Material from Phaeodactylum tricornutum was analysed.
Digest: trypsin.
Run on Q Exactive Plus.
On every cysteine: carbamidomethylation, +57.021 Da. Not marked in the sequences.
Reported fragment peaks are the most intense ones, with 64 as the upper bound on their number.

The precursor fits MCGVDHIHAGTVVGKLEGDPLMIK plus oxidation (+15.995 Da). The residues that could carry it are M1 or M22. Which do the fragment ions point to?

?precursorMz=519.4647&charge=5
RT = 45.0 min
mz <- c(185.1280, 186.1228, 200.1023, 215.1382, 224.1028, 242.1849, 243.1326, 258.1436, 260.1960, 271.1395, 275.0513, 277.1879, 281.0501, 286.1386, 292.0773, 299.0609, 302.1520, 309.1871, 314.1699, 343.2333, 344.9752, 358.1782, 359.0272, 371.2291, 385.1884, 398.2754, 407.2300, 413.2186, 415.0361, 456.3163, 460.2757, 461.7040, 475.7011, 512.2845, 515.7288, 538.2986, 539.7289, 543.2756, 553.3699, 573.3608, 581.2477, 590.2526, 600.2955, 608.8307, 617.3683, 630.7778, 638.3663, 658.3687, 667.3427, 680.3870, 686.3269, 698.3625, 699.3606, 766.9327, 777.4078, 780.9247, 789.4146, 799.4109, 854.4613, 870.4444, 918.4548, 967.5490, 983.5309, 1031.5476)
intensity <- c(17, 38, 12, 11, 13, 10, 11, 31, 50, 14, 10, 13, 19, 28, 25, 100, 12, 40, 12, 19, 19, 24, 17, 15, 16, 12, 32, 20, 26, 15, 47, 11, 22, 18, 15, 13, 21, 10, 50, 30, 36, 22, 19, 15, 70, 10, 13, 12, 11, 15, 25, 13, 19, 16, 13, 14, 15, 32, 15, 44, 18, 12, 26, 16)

The ions y5(2+) at 309.1871, y3 at 407.2300 and y5 at 617.3683 fit M22 and not M1. MCGVDHIHAGTVVGKLEGDPLM[Oxidation]IK, modified at M22.

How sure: 99%
What each peak is:
| m/z | ion |
|---|---|
| 242.1849 | y2-H2O |
| 258.1436 | internal GTV |
| 260.1960 | y2 |
| 277.1879 | y5-CH4SO(2+) |
| 292.0773 | b2 |
| 309.1871 | y5(2+) |
| 343.2333 | y3-CH4SO |
| 358.1782 | internal PLM[Oxidation] |
| 371.2291 | internal KLE |
| 398.2754 | internal VGKL |
| 407.2300 | y3 |
| 456.3163 | y4-CH4SO |
| 475.7011 | b8(2+) |
| 539.7289 | b10(2+) |
| 553.3699 | y5-CH4SO |
| 581.2477 | b11-H2O(2+) |
| 590.2526 | b11(2+) |
| 608.8307 | y11(2+) |
| 617.3683 | y5 |
| 630.7778 | b12-H2O(2+) |
| 658.3687 | y12(2+) |
| 789.4146 | y7 |
| 854.4613 | y8-CH4SO |
| 918.4548 | y8 |
| 967.5490 | y9-CH4SO |
| 1031.5476 | y9 |